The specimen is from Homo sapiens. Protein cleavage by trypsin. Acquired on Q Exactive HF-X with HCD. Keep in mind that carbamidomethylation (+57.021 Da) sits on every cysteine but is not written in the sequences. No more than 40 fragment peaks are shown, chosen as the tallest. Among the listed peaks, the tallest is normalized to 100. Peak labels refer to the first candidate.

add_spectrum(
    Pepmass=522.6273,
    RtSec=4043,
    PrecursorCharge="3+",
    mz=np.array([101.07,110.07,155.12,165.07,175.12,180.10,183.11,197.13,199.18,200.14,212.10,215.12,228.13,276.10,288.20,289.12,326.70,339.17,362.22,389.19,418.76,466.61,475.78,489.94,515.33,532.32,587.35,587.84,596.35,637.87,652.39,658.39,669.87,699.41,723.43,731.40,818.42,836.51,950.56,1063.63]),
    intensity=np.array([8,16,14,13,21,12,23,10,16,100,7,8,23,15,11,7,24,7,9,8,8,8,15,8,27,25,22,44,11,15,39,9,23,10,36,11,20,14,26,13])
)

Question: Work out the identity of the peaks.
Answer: 175.12 = y1 +R, 288.20 = y2 +L, 515.33 = y4 +NI, 652.39 = y5 +H, 326.70 = y5++, 723.43 = y6 +A, 362.22 = y6++, 836.51 = y7 +L, 418.76 = y7++, 950.56 = y8 +N, 475.78 = y8++, 1063.63 = y9 +L, 532.32 = y9++, 596.35 = y10++ +Q, 669.87 = y11++ +M[+15.9949], 228.13 = b2 +NL, 587.84 = y10-NH3++, 637.87 = y11-CH4SO++, 200.14 = a2, 276.10 = M[+15.9949]Q internal, 389.19 = LM[+15.9949]Q internal, 101.07 = immonium Q, 110.07 = immonium H

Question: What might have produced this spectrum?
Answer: NLM[+15.9949]QLNLAHNILR (0.99)

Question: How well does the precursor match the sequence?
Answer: The calculated m/z equals 522.6242; accordingly, the error equals +5.9 ppm.

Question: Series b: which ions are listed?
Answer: b2.

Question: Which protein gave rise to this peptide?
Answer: Prolargin (PRELP, P51888), residues 222 to 234.

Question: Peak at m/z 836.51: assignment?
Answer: m/z 836.51 = y7; the last 7 residues (LAHNILR), charge 1+.